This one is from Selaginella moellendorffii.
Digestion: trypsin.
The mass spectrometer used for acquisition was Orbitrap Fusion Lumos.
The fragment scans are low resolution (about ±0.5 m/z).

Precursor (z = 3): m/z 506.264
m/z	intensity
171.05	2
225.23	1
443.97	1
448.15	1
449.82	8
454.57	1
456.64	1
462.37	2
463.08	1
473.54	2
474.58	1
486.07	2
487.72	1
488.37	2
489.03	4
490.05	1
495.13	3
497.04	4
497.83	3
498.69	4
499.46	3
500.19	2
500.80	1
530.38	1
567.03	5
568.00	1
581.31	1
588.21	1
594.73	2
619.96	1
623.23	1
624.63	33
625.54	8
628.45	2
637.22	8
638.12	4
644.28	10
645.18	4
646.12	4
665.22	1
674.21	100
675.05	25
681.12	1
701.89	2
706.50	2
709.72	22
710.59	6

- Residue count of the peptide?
  The peptide has 13 residues.

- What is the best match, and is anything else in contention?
  #1 VAVDDQVENFKPR [confident, 99%]

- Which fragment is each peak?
  567.03 -> y9++; 624.63 -> y10++; 674.21 -> y11++; 449.82 -> y11+++; 709.72 -> y12++; 171.05 -> b2; 628.45 -> b6; 644.28 -> y5-NH3; 645.18 -> y5-NH3 M+1

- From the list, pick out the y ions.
  y9, y10, y11 and y12.

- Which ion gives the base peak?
  At m/z 674.21: y11++, corresponding to the last 11 residues (VDDQVENFKPR), charge 2+.

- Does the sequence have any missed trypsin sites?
  None.

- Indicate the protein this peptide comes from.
  Uncharacterized protein (SELMODRAFT_446268, D8SPZ7), residues 1387 to 1399 (shared; other genes: 1).